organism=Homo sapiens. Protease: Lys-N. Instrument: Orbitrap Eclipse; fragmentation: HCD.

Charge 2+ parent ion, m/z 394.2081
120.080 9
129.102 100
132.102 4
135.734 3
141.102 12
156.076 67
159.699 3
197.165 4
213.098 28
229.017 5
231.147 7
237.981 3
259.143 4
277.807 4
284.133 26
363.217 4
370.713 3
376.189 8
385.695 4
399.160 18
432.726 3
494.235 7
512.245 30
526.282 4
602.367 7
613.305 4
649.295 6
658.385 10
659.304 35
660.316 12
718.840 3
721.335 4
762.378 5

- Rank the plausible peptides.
  KFLDAGH
Match probability: 99%
Other possibilities: none found

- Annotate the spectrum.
  120.080 immonium F
156.076 y1
213.098 y2
259.143 b2-NH3
284.133 y3
385.695 precursor-NH3 2+
399.160 y4
494.235 y5-H2O
512.245 y5
659.304 y6

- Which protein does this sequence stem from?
  Protein disulfide-isomerase A3 (PDIA3, P30101), residues 289 to 295.